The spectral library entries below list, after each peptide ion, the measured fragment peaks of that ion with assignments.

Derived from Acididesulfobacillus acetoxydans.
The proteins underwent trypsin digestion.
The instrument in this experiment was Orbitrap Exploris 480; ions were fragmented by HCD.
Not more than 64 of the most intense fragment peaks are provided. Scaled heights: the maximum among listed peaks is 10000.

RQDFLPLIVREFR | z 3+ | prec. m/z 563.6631
110.072 [1363] 115.087 [1040] 120.082 [2152](immonium F) 129.103 [1969] 137.786 [1088] 156.855 [953] 157.110 [1601](y1-H2O) 175.121 [1691](y1) 178.610 [861] 181.579 [797]
183.151 [1354] 322.189 [5189](y2) 400.198 [2557](b3) 417.320 [858] 506.802 [1666](y8-NH3^2+) 515.308 [1135](y8^2+) 543.975 [1132] 544.321 [2044] 547.265 [3380](b4) 557.987 [5189](precursor-NH3^3+)
558.322 [10000](precursor-NH3^3+ isotope) 629.321 [935] 645.393 [3839](y10^2+) 660.350 [3458](b5) 670.395 [2758] 675.871 [1284](b11-NH3^2+) 684.401 [4139](b11^2+) 689.382 [2018](y5-NH3) 766.932 [2326](y12^2+) 802.449 [1508](y6-NH3)
815.966 [1531] 870.487 [1695](b7) 1492.722 [972]
Assignment confidence: 99%

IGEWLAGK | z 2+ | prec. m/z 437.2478
102.056 [446](immonium E) 104.054 [478] 110.072 [506] 113.072 [238] 120.081 [303] 129.103 [1881](y1-H2O) 130.087 [419](y1-NH3) 136.077 [437] 143.119 [558](a2) 147.114 [515](y1)
157.135 [410] 159.092 [845](immonium W) 167.094 [245] 169.099 [246] 171.114 [1781](b2) 173.129 [2260] 175.120 [1113] 195.089 [802] 201.125 [415] 204.136 [1327](y2)
267.117 [408] 272.174 [288] 275.172 [2593](y3) 300.160 [330](b3) 305.215 [237] 316.128 [285] 366.150 [273] 373.152 [1870](int(GEW)) 388.257 [1791](y4) 408.242 [358]
459.305 [1420] 461.288 [343] 486.237 [972](b4) 489.770 [1394] 521.308 [515] 546.780 [362] 555.291 [2318] 556.304 [432] 557.275 [581] 572.394 [861]
574.337 [1799](y5) 575.356 [292] 614.308 [354] 625.281 [632] 703.382 [1320](y6) 742.394 [327](y7-H2O) 760.404 [10000](y7) 889.573 [252]
Assignment confidence: 99%